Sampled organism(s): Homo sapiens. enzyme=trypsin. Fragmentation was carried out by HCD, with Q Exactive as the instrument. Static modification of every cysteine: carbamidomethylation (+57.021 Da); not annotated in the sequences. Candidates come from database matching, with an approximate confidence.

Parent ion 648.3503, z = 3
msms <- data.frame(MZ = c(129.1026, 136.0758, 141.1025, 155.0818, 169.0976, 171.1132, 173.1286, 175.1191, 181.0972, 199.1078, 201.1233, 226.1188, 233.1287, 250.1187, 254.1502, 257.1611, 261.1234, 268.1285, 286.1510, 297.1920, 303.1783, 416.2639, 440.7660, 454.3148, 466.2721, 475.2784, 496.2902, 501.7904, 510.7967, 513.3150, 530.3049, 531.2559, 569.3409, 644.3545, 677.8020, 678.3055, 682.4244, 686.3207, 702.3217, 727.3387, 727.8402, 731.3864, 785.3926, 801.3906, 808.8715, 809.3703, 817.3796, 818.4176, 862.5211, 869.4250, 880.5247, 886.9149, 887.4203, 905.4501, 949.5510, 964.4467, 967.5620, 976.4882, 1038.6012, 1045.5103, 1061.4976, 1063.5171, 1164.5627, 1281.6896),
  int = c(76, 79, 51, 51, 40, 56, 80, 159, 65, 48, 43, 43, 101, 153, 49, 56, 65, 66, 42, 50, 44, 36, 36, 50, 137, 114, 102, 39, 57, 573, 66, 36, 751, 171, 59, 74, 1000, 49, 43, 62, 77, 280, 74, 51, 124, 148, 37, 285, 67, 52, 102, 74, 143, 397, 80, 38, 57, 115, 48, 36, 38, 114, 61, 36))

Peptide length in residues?
Peptide length = 18 residues.

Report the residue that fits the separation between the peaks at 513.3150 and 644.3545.
Between the peaks lies a gap of 131.0395, matching methionine (M), for which the residue mass is 131.0405.

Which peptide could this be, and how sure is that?
RVVVDLPTSASSSMPLQR
Certainty: 99%
Also possible: none

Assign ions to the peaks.
b6 at 682.4244 | b5 at 569.3409 | y4 at 513.3150 | y8 at 905.4501 | y7 at 818.4176 | y6 at 731.3864 | y5 at 644.3545 | y1 at 175.1191 | y9 at 976.4882 | y10 at 1063.5171 | b9-H2O(2+) at 475.2784 | y4-NH3 at 496.2902 | b8 at 880.5247 | b9-H2O at 949.5510 | b8-H2O at 862.5211 | internal PT-H2O at 181.0972 | y11 at 1164.5627 | b10-H2O(2+) at 510.7967 | b9 at 967.5620 | internal PT-CO at 171.1132 | y4(2+) at 257.1611 | y7-NH3 at 801.3906 | b4 at 454.3148 | internal PT at 199.1078 | b10 at 1038.6012 | y2 at 303.1783 | y2-NH3 at 286.1510 | y3 at 416.2639 | b8(2+) at 440.7660 | y10-H2O at 1045.5103 | b13-H2O at 1281.6896

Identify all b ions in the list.
b4, b5, b6, b8, b9 and b10.

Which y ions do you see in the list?
y1, y2, y3, y4, y5, y6, y7, y8, y9, y10 and y11.

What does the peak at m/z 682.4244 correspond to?
The annotation at m/z 682.4244 is b6, which stands for the first 6 residues (RVVVDL), charge 1+.

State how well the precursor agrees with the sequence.
-0.8 ppm, based on a calculated m/z of 648.3508.